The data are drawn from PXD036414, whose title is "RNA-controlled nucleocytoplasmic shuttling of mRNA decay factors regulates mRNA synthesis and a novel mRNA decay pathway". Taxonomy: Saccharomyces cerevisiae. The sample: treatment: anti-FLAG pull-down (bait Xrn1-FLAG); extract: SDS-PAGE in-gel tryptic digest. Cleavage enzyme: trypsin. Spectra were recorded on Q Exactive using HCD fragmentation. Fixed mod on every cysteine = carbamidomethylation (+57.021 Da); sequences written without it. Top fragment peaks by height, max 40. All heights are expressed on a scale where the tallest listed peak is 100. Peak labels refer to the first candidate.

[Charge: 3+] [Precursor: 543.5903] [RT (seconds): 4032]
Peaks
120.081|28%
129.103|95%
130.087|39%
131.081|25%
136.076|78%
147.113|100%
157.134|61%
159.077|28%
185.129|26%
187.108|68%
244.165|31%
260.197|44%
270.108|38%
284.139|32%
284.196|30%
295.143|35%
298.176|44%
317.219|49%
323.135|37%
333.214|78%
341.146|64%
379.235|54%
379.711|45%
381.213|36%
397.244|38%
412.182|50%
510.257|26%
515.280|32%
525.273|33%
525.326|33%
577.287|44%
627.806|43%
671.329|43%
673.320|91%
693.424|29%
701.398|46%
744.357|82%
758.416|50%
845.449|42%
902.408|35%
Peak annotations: 147.11 [y1] | 129.10 [y1-H2O] | 701.40 [y6] | 577.29 [y10^2] | 627.81 [y11^2] | 671.33 [y12^2] | 130.09 [y1-NH3] | 270.11 [b3-H2O]
Best hit: ESASTGEEHPSWIAK, probability 90%
Modifications: none
Mass error: +0.8 ppm
Backbone bonds with an ion: 5 of 14
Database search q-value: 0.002
From protein: Bud site selection protein 22 (BUD22, Q04347)
Protein positions: 485-499
Precursor neutral mass: 1627.749 Da
Residues the ladder does not order: E1-A3, G6-H9, P10-A14